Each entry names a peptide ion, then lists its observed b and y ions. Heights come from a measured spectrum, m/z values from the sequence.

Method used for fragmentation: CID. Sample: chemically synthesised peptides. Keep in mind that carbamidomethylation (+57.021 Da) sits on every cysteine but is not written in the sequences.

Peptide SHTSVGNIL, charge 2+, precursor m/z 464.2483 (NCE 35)
840.457, 0.001 (y8); 796.395, 0.372 (b8); 703.398, 0.010 (y7); 683.311, 0.227 (b7); 602.351, 0.005 (y6); 569.268, 0.010 (b6); 515.319, 0.015 (y5); 512.246, 0.046 (b5)
420.732, 0.017 (y8(2+)); 416.250, 0.037 (y4); 413.178, 0.018 (b4); 398.701, 1.000 (b8(2+)); 359.229, 0.009 (y3); 342.159, 0.025 (b7(2+)); 326.146, 0.008 (b3); 285.138, 0.011 (b6(2+))
245.186, 0.073 (y2); 225.098, 0.011 (b2); 207.093, 0.004 (b4(2+)); 132.102, 0.016 (y1)

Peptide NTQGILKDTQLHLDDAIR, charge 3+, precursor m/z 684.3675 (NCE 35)
1462.801, 0.005 (b13); 1424.749, 0.003 (y12); 1349.717, 0.016 (b12); 1296.654, 0.032 (y11); 1212.658, 0.108 (b11); 1181.627, 0.055 (y10); 1099.574, 0.079 (b10); 1080.580, 0.003 (y9)
971.516, 0.045 (b9); 969.026, 0.051 (y17(2+)); 952.521, 0.195 (y8); 918.502, 0.208 (y16(2+)); 882.450, 0.299 (b16(2+)); 870.468, 0.630 (b8); 854.473, 0.998 (y15(2+)); 846.931, 0.382 (b15(2+))
839.437, 0.455 (y7); 825.962, 0.188 (y14(2+)); 789.418, 0.142 (b14(2+)); 769.420, 0.772 (y13(2+)); 755.441, 0.050 (b7); 731.904, 0.130 (b13(2+)); 712.878, 0.280 (y12(2+)); 702.378, 0.668 (y6)
675.362, 1.000 (b12(2+)); 648.831, 0.444 (y11(2+)); 627.346, 0.104 (b6); 606.833, 0.548 (b11(2+)); 591.317, 0.824 (y10(2+)); 589.294, 0.545 (y5); 550.291, 0.097 (b10(2+)); 540.793, 0.056 (y9(2+))
514.262, 0.104 (b5); 486.261, 0.254 (b9(2+)); 476.764, 0.222 (y8(2+)); 474.267, 0.264 (y4); 435.738, 0.026 (b8(2+)); 420.222, 0.320 (y7(2+)); 401.178, 0.065 (b4); 359.240, 0.356 (y3)
351.693, 0.025 (y6(2+)); 344.156, 0.065 (b3); 295.151, 0.009 (y5(2+)); 288.203, 0.050 (y2); 237.637, 0.005 (y4(2+)); 216.098, 0.050 (b2)

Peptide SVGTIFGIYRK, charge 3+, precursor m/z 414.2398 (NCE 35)
896.535, 0.001 (y7); 783.451, 0.001 (y6); 775.435, 0.001 (b8); 662.351, 0.001 (b7); 636.383, 0.002 (y5); 605.329, 0.001 (b6); 579.361, 0.001 (y4); 577.340, 0.009 (y10(2+))
547.803, 0.001 (b10(2+)); 527.806, 1.000 (y9(2+)); 499.295, 0.009 (y8(2+)); 466.277, 0.002 (y3); 458.261, 0.001 (b5); 448.771, 0.007 (y7(2+)); 392.229, 0.005 (y6(2+)); 345.177, 0.001 (b4)
318.695, 0.001 (y5(2+)); 303.214, 0.001 (y2); 244.129, 0.002 (b3); 233.642, 0.001 (y3(2+)); 187.108, 0.075 (b2); 147.113, 0.001 (y1)

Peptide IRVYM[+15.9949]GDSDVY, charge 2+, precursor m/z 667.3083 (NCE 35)
1220.525, 0.001 (y10); 1152.535, 0.165 (b10); 1064.424, 0.015 (y9); 1053.467, 0.230 (b9); 965.356, 0.017 (y8); 938.440, 0.023 (b8); 851.408, 0.053 (b7); 802.292, 0.025 (y7)
736.381, 0.007 (b6); 679.360, 0.049 (b5); 655.257, 0.052 (y6); 598.235, 0.008 (y5); 576.771, 1.000 (b10(2+)); 532.324, 0.035 (b4); 527.237, 0.328 (b9(2+)); 483.209, 0.020 (y4)
426.208, 0.013 (b7(2+)); 396.177, 0.012 (y3); 369.261, 0.023 (b3); 340.183, 0.003 (b5(2+)); 281.150, 0.036 (y2); 270.192, 0.019 (b2)

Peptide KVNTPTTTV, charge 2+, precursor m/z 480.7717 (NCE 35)
843.457, 0.555 (b8); 832.441, 0.003 (y8); 742.409, 0.483 (b7); 733.373, 0.077 (y7); 641.362, 0.140 (b6); 619.330, 0.208 (y6); 540.314, 0.016 (b5); 518.282, 1.000 (y5)
443.261, 0.819 (b4); 422.232, 0.478 (b8(2+)); 421.229, 0.075 (y4); 371.708, 0.016 (b7(2+)); 342.214, 0.176 (b3); 321.184, 0.011 (b6(2+)); 320.182, 0.098 (y3); 228.171, 0.038 (b2)
219.134, 0.286 (y2)

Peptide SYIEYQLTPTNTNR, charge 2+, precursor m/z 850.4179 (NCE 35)
1525.717, 0.010 (b13); 1449.733, 0.003 (y12); 1411.674, 0.013 (b12); 1336.649, 0.035 (y11); 1310.626, 0.014 (b11); 1207.607, 0.082 (y10); 1196.583, 0.015 (b10); 1095.536, 0.005 (b9)
1044.543, 0.127 (y9); 998.483, 0.415 (b8); 916.485, 0.185 (y8); 897.435, 0.222 (b7); 803.401, 0.501 (y7); 784.351, 0.077 (b6); 702.353, 1.000 (y6); 668.828, 0.009 (y11(2+))
656.293, 0.052 (b5); 605.300, 0.019 (y5); 604.307, 0.011 (y10(2+)); 522.775, 0.001 (y9(2+)); 504.252, 0.026 (y4); 493.229, 0.041 (b4); 458.746, 0.002 (y8(2+)); 402.204, 0.001 (y7(2+))
390.210, 0.021 (y3); 364.187, 0.016 (b3); 289.162, 0.008 (y2); 251.103, 0.007 (b2)

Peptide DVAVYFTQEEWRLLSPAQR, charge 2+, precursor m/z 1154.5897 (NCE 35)
1934.965, 0.001 (b16); 1923.971, 0.004 (y15); 1837.912, 0.042 (b15); 1760.908, 0.001 (y14); 1750.880, 0.052 (b14); 1637.796, 0.020 (b13); 1613.839, 0.006 (y13); 1524.712, 0.044 (b12)
1512.792, 0.004 (y12); 1384.733, 0.002 (y11); 1368.611, 0.020 (b11); 1255.691, 0.036 (y10); 1182.531, 0.010 (b10); 1126.648, 0.103 (y9); 1097.076, 1.000 (y18(2+)); 1067.534, 0.011 (b18(2+))
1053.489, 0.014 (b9); 1047.542, 0.050 (y17(2+)); 1012.023, 0.019 (y16(2+)); 967.986, 0.005 (b16(2+)); 962.489, 0.036 (y15(2+)); 940.569, 0.010 (y8); 924.446, 0.014 (b8); 919.460, 0.002 (b15(2+))
880.958, 0.020 (y14(2+)); 819.402, 0.001 (b13(2+)); 807.423, 0.018 (y13(2+)); 796.388, 0.008 (b7); 784.468, 0.064 (y7); 756.900, 0.008 (y12(2+)); 695.340, 0.010 (b6); 692.870, 0.009 (y11(2+))
671.383, 0.026 (y6); 628.349, 0.030 (y10(2+)); 563.828, 0.042 (y9(2+)); 558.299, 0.064 (y5); 548.271, 0.009 (b5); 471.267, 0.059 (y4); 385.208, 0.014 (b4); 374.215, 0.001 (y3)

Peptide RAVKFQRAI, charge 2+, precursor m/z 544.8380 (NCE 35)
957.574, 0.003 (b8); 932.568, 0.276 (y8); 886.537, 0.010 (b7); 861.531, 0.183 (y7); 762.462, 0.107 (y6); 730.436, 0.141 (b6); 634.367, 0.147 (y5); 602.377, 0.035 (b5)
487.299, 0.275 (y4); 479.291, 0.839 (b8(2+)); 466.787, 0.165 (y8(2+)); 455.309, 0.102 (b4); 443.772, 1.000 (b7(2+)); 431.269, 0.053 (y7(2+)); 381.735, 0.016 (y6(2+)); 365.722, 0.023 (b6(2+))
359.240, 0.039 (y3); 327.214, 0.110 (b3); 317.687, 0.049 (y5(2+)); 301.692, 0.012 (b5(2+)); 244.153, 0.014 (y4(2+)); 228.158, 0.038 (b4(2+)); 228.146, 0.038 (b2); 203.139, 0.008 (y2)

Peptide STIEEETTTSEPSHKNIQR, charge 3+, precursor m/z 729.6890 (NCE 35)
1529.660, 0.005 (b14); 1305.569, 0.001 (b12); 1208.516, 0.017 (b11); 1195.618, 0.004 (y10); 1108.586, 0.008 (y9); 1079.474, 0.008 (b10); 1050.514, 0.013 (y18(2+)); 1006.974, 0.015 (b18(2+))
992.442, 0.036 (b9); 979.543, 0.053 (y8); 891.394, 0.029 (b8); 886.403, 0.025 (b16(2+)); 882.490, 0.006 (y7); 829.381, 0.014 (b15(2+)); 814.405, 1.000 (y14(2+)); 795.458, 0.014 (y6)
790.346, 0.042 (b7); 765.334, 0.003 (b14(2+)); 749.884, 0.881 (y13(2+)); 699.360, 0.515 (y12(2+)); 689.299, 0.090 (b6); 658.399, 0.050 (y5); 648.836, 0.475 (y11(2+)); 598.313, 0.398 (y10(2+))
560.256, 0.079 (b5); 554.797, 0.115 (y9(2+)); 530.305, 0.061 (y4); 490.275, 0.425 (y8(2+)); 441.749, 0.032 (y7(2+)); 431.214, 0.098 (b4); 416.262, 0.014 (y3); 398.233, 0.038 (y6(2+))
329.703, 0.020 (y5(2+)); 303.178, 0.004 (y2); 302.171, 0.037 (b3)

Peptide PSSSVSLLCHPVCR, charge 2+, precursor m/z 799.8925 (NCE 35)
1501.725, 0.009 (y13); 1424.666, 0.064 (b13); 1414.693, 0.017 (y12); 1327.661, 0.026 (y11); 1264.635, 0.080 (b12); 1240.629, 0.063 (y10); 1165.567, 0.023 (b11); 1141.561, 0.448 (y9)
1068.514, 0.679 (b10); 1054.528, 0.158 (y8); 941.444, 0.400 (y7); 931.455, 0.077 (b9); 828.360, 0.647 (y6); 771.425, 0.088 (b8); 751.366, 0.138 (y13(2+)); 707.850, 0.214 (y12(2+))
668.330, 0.787 (y5); 664.334, 0.053 (y11(2+)); 658.341, 0.048 (b7); 620.818, 0.022 (y10(2+)); 583.287, 0.006 (b11(2+)); 571.284, 0.038 (y9(2+)); 545.257, 0.022 (b6); 531.271, 1.000 (y4)
471.226, 0.016 (y7(2+)); 458.225, 0.039 (b5); 434.218, 0.027 (y3); 359.156, 0.024 (b4); 335.150, 0.072 (y2); 272.124, 0.013 (b3)

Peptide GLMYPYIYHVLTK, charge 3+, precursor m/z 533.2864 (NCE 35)
1296.699, 0.001 (y10); 1138.539, 0.001 (b9); 1133.635, 0.001 (y9); 873.519, 0.002 (y7); 838.417, 0.005 (b7); 770.915, 0.004 (y12(2+)); 760.435, 0.002 (y6); 726.373, 0.003 (b12(2+))
725.333, 0.003 (b6); 714.373, 1.000 (y11(2+)); 648.853, 0.376 (y10(2+)); 619.307, 0.002 (b10(2+)); 597.372, 0.002 (y5); 569.773, 0.001 (b9(2+)); 567.321, 0.164 (y9(2+)); 562.269, 0.018 (b5)
518.795, 0.010 (y8(2+)); 465.217, 0.028 (b4); 460.313, 0.005 (y4); 437.263, 0.015 (y7(2+)); 380.721, 0.001 (y6(2+)); 361.245, 0.005 (y3); 302.153, 0.024 (b3); 299.190, 0.001 (y5(2+))
248.160, 0.001 (y2); 181.126, 0.004 (y3(2+)); 171.113, 0.035 (b2)

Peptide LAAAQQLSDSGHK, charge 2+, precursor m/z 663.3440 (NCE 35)
1212.597, 0.002 (y12); 1179.575, 0.127 (b12); 1141.560, 0.118 (y11); 1070.522, 0.152 (y10); 1042.516, 0.021 (b11); 999.485, 0.297 (y9); 985.495, 0.041 (b10); 898.463, 0.215 (b9)
871.427, 0.465 (y8); 783.436, 0.037 (b8); 743.368, 0.512 (y7); 696.404, 0.148 (b7); 630.284, 0.606 (y6); 606.802, 0.207 (y12(2+)); 590.291, 0.022 (b12(2+)); 583.320, 0.122 (b6)
571.283, 1.000 (y11(2+)); 543.252, 0.172 (y5); 535.765, 0.312 (y10(2+)); 500.246, 0.042 (y9(2+)); 455.261, 0.104 (b5); 436.217, 0.009 (y8(2+)); 428.225, 0.325 (y4); 372.188, 0.003 (y7(2+))
341.193, 0.034 (y3); 327.203, 0.068 (b4); 284.172, 0.018 (y2); 256.166, 0.090 (b3)

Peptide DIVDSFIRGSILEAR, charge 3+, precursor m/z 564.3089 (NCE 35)
1316.721, 0.001 (b12); 1203.637, 0.003 (b11); 1090.553, 0.006 (b10); 1014.605, 0.001 (y9); 1003.521, 0.002 (b9); 946.499, 0.001 (b8); 901.521, 0.001 (y8); 790.398, 0.008 (b7)
788.446, 0.001 (y14(2+)); 745.420, 0.023 (y7); 731.904, 1.000 (y13(2+)); 723.385, 0.057 (b13(2+)); 688.399, 0.004 (y6); 682.370, 0.257 (y12(2+)); 677.314, 0.006 (b6); 658.864, 0.043 (b12(2+))
624.857, 0.045 (y11(2+)); 602.322, 0.047 (b11(2+)); 601.367, 0.018 (y5); 581.341, 0.029 (y10(2+)); 545.780, 0.034 (b10(2+)); 530.246, 0.009 (b5); 507.806, 0.032 (y9(2+)); 502.264, 0.005 (b9(2+))
488.283, 0.105 (y4); 473.753, 0.028 (b8(2+)); 451.264, 0.025 (y8(2+)); 443.214, 0.010 (b4); 375.199, 0.031 (y3); 344.703, 0.001 (y6(2+)); 328.187, 0.029 (b3); 301.187, 0.003 (y5(2+))
246.156, 0.011 (y2); 244.645, 0.003 (y4(2+)); 229.118, 0.100 (b2); 188.103, 0.001 (y3(2+)); 175.119, 0.001 (y1)